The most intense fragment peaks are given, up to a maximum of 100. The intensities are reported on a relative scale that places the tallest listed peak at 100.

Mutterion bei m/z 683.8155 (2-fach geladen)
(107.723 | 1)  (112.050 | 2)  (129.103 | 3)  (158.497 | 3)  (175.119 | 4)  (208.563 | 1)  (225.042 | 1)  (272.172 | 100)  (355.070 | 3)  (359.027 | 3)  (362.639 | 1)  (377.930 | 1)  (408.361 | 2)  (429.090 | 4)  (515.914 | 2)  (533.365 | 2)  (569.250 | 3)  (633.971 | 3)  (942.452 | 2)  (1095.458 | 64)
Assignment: [Gln->pyro-Glu]-QAEKEGQEPDPR
ID confidence: 0.90
Elemental formula: C56H87N17O23
Theoretical neutral mass: 1365.6161 Da
Precursor error: +0.3 ppm
Bonds covered: 3 of 11
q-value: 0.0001
Organism: Escherichia coli
Measured neutral mass: 1365.616 Da
Fragment annotation: 175.119 [y1] | 272.172 [y2] | 569.250 [b5] | 1095.458 [b10]

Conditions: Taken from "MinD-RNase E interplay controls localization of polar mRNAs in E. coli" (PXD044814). The analysed material came from Escherichia coli. The sample: strain: chi1488 (minicell-producing); material: minicells (cell poles); extract: anti-GFP pull-down of MS2-GFP-bound RNA, on-bead tryptic digest. Digestion of the proteins employed trypsin. Recorded on Q Exactive Plus. Fragment peaks have been charge-reduced to 1+ wherever their charge could be determined.